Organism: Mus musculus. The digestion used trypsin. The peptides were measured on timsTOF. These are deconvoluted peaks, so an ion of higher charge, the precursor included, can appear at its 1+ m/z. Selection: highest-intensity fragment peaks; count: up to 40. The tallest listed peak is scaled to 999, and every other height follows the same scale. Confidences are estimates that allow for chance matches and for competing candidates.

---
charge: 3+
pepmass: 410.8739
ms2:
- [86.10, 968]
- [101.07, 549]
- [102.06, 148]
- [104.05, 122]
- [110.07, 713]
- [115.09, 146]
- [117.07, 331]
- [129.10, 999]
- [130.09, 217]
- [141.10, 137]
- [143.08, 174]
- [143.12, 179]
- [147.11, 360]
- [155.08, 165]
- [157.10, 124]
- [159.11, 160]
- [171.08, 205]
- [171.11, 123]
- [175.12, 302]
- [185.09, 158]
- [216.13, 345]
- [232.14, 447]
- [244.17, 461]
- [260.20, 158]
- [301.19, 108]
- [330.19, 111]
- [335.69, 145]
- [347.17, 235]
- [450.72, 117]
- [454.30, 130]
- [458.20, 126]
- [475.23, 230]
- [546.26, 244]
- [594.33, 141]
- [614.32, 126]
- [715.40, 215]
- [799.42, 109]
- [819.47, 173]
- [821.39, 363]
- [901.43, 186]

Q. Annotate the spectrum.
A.
86.10 → imm L/I
101.07 → imm Q
102.06 → imm E
175.12 → y1
232.14 → y2
347.17 → y3
458.20 → y4-NH3
475.23 → y4
546.26 → y5
614.32 → b6

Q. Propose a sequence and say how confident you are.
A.
- IKEDGAAAQDGR (prob. 99%)

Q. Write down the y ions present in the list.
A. y1, y2, y3, y4 and y5.

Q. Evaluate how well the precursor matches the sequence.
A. The theoretical value, m/z 410.8740, yields a relative error of -0.1 ppm.

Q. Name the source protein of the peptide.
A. Synaptojanin-2-binding protein (Synj2bp, Q9D6K5), residues 47 to 58; it is shared, with other genes numbering 3.